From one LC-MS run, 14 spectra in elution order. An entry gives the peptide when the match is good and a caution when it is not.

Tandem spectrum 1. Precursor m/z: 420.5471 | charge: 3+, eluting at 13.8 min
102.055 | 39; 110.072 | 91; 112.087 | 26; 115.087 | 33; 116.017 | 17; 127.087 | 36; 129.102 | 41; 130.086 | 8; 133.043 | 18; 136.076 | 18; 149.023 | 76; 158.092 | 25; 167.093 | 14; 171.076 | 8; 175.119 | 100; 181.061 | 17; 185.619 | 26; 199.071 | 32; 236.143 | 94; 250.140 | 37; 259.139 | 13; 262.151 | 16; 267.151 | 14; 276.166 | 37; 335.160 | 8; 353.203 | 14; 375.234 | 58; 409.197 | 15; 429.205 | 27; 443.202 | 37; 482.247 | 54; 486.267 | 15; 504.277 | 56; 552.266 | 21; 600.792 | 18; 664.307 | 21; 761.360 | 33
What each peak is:
y1+ +R	175.119
y2+ +T	276.166
y3+ +V	375.234
y4+ +E	504.277
y5+ +C(+57.02)	664.307
y6+ +P	761.360
b2++ +(+57.02)-RR	185.619
b3++ +E	250.140
b6++ +PC(+57.02)E	443.202
y1-NH3+	158.092
y2-NH3+	259.139
y4-H2O+	486.267
b2-NH3+	353.203
b3-NH3+	482.247
imm(E)	102.055
imm(R-NH3)	112.087
imm(C(cam))	133.043
Peptide call: (+57.02)-RREPC(+57.02)EVTR
Estimated probability: 75%
Alternative assignments: n/a

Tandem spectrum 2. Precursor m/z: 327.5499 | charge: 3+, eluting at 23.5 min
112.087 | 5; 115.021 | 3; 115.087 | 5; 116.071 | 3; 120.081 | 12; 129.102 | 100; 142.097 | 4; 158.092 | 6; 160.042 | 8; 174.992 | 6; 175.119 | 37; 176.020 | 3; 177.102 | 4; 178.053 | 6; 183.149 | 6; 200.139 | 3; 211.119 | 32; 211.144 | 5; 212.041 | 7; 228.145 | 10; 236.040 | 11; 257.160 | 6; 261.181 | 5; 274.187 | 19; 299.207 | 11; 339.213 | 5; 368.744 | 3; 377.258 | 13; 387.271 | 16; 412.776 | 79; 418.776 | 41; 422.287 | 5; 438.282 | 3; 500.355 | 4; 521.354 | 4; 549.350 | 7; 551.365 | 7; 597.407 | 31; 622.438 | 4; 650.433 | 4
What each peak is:
y1+ +R	175.119
y2+ +V	274.187
y3+ +I	387.271
y4+ +I	500.355
y5+ +P	597.407
y5++	299.207
y6++ +R	377.258
y7++ +A	412.776
y1-NH3+	158.092
y2-NH3+	257.160
y6-NH3++	368.744
a1+	129.102
a2+	200.139
int PI-CO	183.149
int PI	211.144
int AR	228.145
int ARPI	438.282
imm(R-NH3)	112.087
Peptide call: (+57.02)-VARPIIVR
Estimated probability: 85%
Alternative assignments: n/a
Bonds covered: 7 of 7

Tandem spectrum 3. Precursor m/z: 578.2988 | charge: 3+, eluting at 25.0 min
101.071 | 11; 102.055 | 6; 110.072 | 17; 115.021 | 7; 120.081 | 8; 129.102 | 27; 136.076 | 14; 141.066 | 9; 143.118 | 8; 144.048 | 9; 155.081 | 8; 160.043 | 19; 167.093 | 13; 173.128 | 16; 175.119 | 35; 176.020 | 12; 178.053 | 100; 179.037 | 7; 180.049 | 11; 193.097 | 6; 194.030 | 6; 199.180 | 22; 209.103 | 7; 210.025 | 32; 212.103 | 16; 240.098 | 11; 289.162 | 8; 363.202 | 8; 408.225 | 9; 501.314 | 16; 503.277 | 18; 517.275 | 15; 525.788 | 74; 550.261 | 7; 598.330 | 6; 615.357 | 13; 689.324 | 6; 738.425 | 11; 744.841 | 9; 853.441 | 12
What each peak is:
y1+ +R	175.119
y7+	853.441
y12++	689.324
y13-NH3++	744.841
a2+	199.180
imm(Q)	101.071
imm(E)	102.055
imm(H)	110.072
imm(Y)	136.076
Peptide call: ILQNSDAHSTVYVER isolated at M+1
Estimated probability: 55%
Alternative assignments: n/a

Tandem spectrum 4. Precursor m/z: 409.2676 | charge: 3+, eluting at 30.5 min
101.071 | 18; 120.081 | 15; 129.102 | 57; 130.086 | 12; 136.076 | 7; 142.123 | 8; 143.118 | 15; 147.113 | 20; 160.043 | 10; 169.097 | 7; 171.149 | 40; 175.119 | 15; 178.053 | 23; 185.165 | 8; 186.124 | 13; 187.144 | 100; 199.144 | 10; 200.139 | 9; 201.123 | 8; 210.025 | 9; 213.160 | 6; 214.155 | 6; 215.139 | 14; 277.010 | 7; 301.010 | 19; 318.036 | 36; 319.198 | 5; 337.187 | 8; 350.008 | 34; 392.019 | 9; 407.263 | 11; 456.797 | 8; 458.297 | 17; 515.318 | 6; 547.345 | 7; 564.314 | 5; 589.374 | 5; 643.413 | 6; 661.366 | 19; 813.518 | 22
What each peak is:
y1+ +K	147.113
y4+ +PTI	458.297
y5+ +K(+57.02)	643.413
y7+ +GL	813.518
y7++	407.263
y8++ +V	456.797
b2+ +TI	215.139
y1-H2O+	129.102
y1-NH3+	130.086
a2+	187.144
Peptide call: TIVVGLK(+57.02)PTIK
Estimated probability: 75%
Alternative assignments: n/a

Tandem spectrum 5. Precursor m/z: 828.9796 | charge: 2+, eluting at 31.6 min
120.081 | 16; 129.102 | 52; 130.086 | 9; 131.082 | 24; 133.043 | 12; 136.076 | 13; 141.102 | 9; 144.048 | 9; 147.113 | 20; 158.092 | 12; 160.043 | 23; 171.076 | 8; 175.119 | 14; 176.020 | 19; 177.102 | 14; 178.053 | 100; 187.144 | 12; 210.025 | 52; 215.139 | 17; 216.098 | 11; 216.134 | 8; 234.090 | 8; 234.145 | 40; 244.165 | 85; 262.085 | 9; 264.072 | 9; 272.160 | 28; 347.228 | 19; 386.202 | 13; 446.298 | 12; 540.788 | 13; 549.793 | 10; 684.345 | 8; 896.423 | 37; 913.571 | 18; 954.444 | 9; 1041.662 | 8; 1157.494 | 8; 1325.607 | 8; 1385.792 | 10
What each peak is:
y1+ +K	147.113
y2+ +S	234.145
y3+ +I	347.228
y4+ +V	446.298
y9+	913.571
y10+ +K	1041.662
y13+ +NTE	1385.792
b2+ +(+57.02)-TI	272.160
b3+ +N	386.202
b10++	549.793
y1-H2O+	129.102
y1-NH3+	130.086
y2-H2O+	216.134
b10-H2O++	540.788
a1+	131.082
a2+	244.165
Peptide call: (+57.02)-TINTEKGPVTIVISK
Estimated probability: 70%
Alternative assignments: n/a

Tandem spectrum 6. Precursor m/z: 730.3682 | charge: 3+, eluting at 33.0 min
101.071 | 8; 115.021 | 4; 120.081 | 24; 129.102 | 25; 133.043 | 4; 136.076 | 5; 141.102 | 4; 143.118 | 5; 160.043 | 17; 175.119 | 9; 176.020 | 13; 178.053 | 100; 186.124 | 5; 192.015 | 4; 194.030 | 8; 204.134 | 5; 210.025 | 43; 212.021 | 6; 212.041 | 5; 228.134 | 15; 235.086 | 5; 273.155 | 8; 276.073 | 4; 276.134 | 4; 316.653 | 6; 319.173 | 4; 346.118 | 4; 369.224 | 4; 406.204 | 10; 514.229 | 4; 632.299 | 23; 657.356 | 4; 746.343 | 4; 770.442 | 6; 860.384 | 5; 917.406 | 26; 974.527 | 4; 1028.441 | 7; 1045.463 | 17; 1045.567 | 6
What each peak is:
y1+ +R	175.119
y3+ +GS	319.173
y4+ +S	406.204
y6+ +PE	632.299
y6++	316.653
y7+ +N	746.343
y8+ +N	860.384
y9+ +G	917.406
y10+ +Q	1045.463
b2+ +(+57.02)-SK	273.155
b6+	657.356
b7+ +L	770.442
b9+ +FG	974.527
b10+ +A	1045.567
y10-NH3+	1028.441
y10-H2O++	514.229
int GAV	228.134
int FGA	276.134
imm(Q)	101.071
imm(F)	120.081
Peptide call: (+57.02)-SKPTSVLFGAVQGNNPESGSR
Estimated probability: 65%
Alternative assignments: SK(+57.02)PTSVLFGAVQGNNPESGSR (10%)
Same sequence; the site is what is uncertain.

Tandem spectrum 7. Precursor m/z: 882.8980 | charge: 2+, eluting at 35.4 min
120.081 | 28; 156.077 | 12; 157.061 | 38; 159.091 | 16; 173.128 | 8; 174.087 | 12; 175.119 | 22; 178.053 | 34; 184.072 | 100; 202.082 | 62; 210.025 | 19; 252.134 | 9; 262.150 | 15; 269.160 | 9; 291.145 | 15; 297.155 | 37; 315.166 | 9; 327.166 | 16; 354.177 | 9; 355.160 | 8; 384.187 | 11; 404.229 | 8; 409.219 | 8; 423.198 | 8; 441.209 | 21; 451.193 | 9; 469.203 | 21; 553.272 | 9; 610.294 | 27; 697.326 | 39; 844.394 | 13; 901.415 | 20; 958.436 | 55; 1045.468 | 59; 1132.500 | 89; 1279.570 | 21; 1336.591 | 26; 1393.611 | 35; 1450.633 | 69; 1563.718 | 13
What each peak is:
y1+ +R	175.119
y2+ +S	262.150
y3+ +F	409.219
y5+ +GS	553.272
y6+ +G	610.294
y7+ +S	697.326
y8+ +F	844.394
y9+ +G	901.415
y10+ +G	958.436
y11+ +S	1045.468
y12+ +S	1132.500
y13+ +F	1279.570
y14+ +G	1336.591
y15+ +G	1393.611
y16+ +G	1450.633
y17+ +L	1563.718
b2+ +(+57.02)-GS	202.082
b3+ +L	315.166
b2-H2O+	184.072
b3-H2O+	297.155
b4-H2O+	354.177
a2+	174.087
imm(F)	120.081
Peptide call: (+57.02)-GSLGGGFSSGGFSGGSFSR
Estimated probability: 50%
Alternative assignments: n/a

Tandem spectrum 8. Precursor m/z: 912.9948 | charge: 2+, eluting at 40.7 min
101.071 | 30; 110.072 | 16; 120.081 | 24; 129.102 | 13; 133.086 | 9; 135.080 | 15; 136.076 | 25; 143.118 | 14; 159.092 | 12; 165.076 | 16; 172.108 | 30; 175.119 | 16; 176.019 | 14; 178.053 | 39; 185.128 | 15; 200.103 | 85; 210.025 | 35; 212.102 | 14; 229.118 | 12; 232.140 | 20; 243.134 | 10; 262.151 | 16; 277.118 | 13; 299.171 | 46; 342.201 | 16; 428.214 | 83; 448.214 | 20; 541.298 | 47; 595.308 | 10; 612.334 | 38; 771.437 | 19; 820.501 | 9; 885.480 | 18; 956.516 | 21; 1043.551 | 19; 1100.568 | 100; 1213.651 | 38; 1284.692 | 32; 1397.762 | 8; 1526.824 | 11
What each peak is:
y1+ +R	175.119
y2+ +G	232.140
y4+ +SE	448.214
y7+ +PIL	771.437
y8+ +N	885.480
y9+ +A	956.516
y10+ +S	1043.551
y11+ +G	1100.568
y12+ +L	1213.651
y13+ +A	1284.692
y14+ +L	1397.762
y15+ +E	1526.824
b2+ +(+57.02)-AA	200.103
b3+ +V	299.171
b4+ +E	428.214
b5+ +L	541.298
b6+ +A	612.334
a1+	101.071
a2+	172.108
int LA	185.128
int NP	212.102
int VE	229.118
int EL	243.134
int VEL	342.201
Peptide call: (+57.02)-AAVELALGSANPILSEGR
Estimated probability: 75%
Alternative assignments: n/a

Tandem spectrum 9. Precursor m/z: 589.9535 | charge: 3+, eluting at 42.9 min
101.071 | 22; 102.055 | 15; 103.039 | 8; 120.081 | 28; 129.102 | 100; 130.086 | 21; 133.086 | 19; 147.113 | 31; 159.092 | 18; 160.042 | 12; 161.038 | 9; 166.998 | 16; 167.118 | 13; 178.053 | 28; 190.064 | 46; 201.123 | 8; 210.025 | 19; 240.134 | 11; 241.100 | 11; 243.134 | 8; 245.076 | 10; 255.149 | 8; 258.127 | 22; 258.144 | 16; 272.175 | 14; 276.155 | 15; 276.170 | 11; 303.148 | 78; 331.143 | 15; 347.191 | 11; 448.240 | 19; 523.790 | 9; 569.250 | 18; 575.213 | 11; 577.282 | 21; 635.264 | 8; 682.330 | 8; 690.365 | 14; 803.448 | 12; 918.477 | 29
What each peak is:
y1+ +K	147.113
y2+ +E	276.155
y3+ +A	347.191
y4+ +T	448.240
y5+ +E	577.282
y6+ +L	690.365
y7+ +L	803.448
y8+ +D	918.477
y9++ +K	523.790
b2+ +(+57.02)-C(+57.02)I	331.143
b4+ +ED	575.213
y1-H2O+	129.102
y1-NH3+	130.086
y2-H2O+	258.144
a1+	190.064
a2+	303.148
int IE	243.134
int ED	245.076
int FK	276.170
imm(E)	102.055
imm(F)	120.081
Peptide call: (+57.02)-C(+57.02)IEDFKDLLETAEK
Estimated probability: 70%
Alternative assignments: n/a

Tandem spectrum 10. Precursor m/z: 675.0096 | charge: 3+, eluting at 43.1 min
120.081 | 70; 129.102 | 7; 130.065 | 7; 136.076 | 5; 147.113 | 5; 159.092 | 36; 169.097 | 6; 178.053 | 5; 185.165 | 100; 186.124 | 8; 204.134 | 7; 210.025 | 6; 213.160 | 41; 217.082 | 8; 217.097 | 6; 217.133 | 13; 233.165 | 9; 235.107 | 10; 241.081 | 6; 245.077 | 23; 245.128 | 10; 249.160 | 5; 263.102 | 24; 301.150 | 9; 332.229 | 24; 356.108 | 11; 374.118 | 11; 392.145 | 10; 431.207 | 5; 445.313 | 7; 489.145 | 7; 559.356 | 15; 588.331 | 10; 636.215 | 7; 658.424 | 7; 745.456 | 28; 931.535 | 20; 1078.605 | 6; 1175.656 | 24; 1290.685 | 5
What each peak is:
y1+ +K	147.113
y2+ +K(+57.02)	332.229
y3+ +I	445.313
y4+ +N	559.356
y5+ +V	658.424
y6+ +S	745.456
y7+ +W	931.535
y8+ +F	1078.605
y9+ +P	1175.656
y9++	588.331
y10+ +D	1290.685
b2+ +VL	213.160
y1-H2O+	129.102
a2+	185.165
int DE-CO	217.082
int PF-CO	217.133
int FD-CO	235.107
int DE	245.077
int PF	245.128
int FD	263.102
int SVN	301.150
int DEE-H2O	356.108
int DEE	374.118
int FDE	392.145
int PFW	431.207
int DEED	489.145
imm(F)	120.081
imm(W)	159.092
Peptide call: VLFDEEDPFWSVNIK(+57.02)K
Estimated probability: 70%
Alternative assignments: VLFDEEDPFWSVNIKK(+57.02) (5%)
Same sequence; the site is what is uncertain.

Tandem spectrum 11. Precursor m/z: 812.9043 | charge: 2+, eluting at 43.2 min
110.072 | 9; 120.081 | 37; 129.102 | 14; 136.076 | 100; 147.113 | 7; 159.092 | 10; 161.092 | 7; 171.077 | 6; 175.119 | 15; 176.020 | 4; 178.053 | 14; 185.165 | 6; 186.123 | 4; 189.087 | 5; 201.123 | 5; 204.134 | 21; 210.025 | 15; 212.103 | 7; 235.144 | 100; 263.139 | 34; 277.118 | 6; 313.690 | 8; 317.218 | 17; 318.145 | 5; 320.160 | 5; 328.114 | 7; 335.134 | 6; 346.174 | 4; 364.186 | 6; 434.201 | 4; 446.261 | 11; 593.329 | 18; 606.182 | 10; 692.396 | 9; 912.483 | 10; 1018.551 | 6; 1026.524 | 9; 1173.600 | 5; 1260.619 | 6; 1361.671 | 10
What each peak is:
y1+ +K	147.113
y2+ +G	204.134
y3+ +L	317.218
y4+ +E	446.261
y5+ +F	593.329
y6+ +V	692.396
y8+ +GY	912.483
y9+ +N	1026.524
y10+ +F	1173.600
y11+ +S	1260.619
y12+ +T	1361.671
b2+ +YV	263.139
b3+ +T	364.186
y1-H2O+	129.102
y2-H2O+	186.123
b3-H2O+	346.174
a2+	235.144
int TS-CO	161.092
int TS-H2O	171.077
int TS	189.087
int VT	201.123
int FE	277.118
int GYV	320.160
int NGY	335.134
int NGYV	434.201
imm(F)	120.081
imm(Y)	136.076
Peptide call: YVTSFNGYVFELGK isolated at M+1
Estimated probability: 99%
Alternative assignments: n/a
Bonds covered: 11 of 13

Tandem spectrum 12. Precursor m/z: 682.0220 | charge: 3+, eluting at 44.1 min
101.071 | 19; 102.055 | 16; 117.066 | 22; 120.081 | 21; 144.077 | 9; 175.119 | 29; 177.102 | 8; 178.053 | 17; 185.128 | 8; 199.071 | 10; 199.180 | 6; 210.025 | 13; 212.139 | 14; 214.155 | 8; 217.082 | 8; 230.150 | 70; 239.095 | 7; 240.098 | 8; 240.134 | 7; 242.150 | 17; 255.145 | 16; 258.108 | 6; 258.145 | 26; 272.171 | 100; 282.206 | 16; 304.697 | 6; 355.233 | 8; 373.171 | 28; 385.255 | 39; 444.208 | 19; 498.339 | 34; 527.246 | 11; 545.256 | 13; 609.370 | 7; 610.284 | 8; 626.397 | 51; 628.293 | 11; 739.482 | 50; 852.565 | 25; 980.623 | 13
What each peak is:
y1+ +R	175.119
y2+ +P	272.171
y3+ +L	385.255
y4+ +I	498.339
y5+ +Q	626.397
y6+ +L	739.482
y7+ +L	852.565
y8+ +Q	980.623
b2+ +(+57.02)-SL	258.145
b3+ +D	373.171
b4+ +A	444.208
b5+ +T	545.256
y2-NH3+	255.145
y5-NH3+	609.370
b2-H2O+	240.134
b5-H2O+	527.246
b6-H2O+	628.293
a1+	117.066
a2+	230.150
int SE-H2O	199.071
int QL-CO	214.155
int SE	217.082
int EQ-H2O	240.098
int QL	242.150
int EQ	258.108
int QLL	355.233
imm(Q)	101.071
imm(E)	102.055
Peptide call: (+57.02)-SLDATTSDSEQLLQILPR
Estimated probability: 75%
Alternative assignments: n/a

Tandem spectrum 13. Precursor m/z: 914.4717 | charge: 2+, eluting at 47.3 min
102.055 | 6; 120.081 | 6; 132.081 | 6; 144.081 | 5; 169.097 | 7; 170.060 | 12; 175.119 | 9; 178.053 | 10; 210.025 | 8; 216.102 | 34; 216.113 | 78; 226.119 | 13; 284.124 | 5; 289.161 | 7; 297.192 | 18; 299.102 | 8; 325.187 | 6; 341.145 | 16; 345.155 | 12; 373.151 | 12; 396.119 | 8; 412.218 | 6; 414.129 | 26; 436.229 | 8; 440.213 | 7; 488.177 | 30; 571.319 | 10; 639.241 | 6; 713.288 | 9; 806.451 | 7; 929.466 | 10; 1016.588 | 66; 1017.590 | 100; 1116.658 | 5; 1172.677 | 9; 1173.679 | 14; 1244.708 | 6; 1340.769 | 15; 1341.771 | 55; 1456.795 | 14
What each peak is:
y1+ +R	175.119
y3+ +GG	289.161
y4+ +F	436.229
y8+	806.451
y10+ +PI	1016.588
y12+ +GV	1172.677
y14+ +PA	1340.769
b2+ +(+57.02)-WE	373.151
b3+ +D	488.177
b6+ +PAG	713.288
a1+	216.113
a2+	345.155
int PAG	226.119
int DPA	284.124
int PAGV	325.187
int DPAG	341.145
imm(E)	102.055
imm(F)	120.081
Peptide call: (+57.02)-WEDPAGVPISGIIFGGR
Estimated probability: 55%
Alternative assignments: WE(+57.02)DPAGVPISGIIFGGR (15%)
Same sequence; the site is what is uncertain.

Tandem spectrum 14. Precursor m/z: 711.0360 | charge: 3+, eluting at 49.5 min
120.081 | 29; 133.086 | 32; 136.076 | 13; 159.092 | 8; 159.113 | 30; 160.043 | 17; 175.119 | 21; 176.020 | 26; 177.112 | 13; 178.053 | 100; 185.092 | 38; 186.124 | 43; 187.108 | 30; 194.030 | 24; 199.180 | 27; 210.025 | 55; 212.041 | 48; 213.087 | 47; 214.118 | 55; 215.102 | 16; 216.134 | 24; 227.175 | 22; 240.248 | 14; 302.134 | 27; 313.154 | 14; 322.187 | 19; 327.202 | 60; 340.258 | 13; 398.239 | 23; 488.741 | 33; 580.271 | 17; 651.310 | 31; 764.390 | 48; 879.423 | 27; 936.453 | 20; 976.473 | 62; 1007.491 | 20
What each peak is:
y1+ +R	175.119
y2+ +F	322.187
y4+ +EE	580.271
y5+ +A	651.310
y6+ +L	764.390
y7+ +D	879.423
y8+ +P	976.473
y8++	488.741
b2+ +LL	227.175
b3+ +L	340.258
a2+	199.180
imm(F)	120.081
Peptide call: LLLATVDVDDVPDLAEEFR isolated at M+1
Estimated probability: 99%
Alternative assignments: n/a
Bonds covered: 9 of 18

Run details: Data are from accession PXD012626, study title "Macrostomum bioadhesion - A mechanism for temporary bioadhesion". The origin of the sample is Macrostomum lignano. Sample details: strain: DV1; material: adhesive footprints. Digest: trypsin. Mass spectrometer Q Exactive, fragmentation HCD.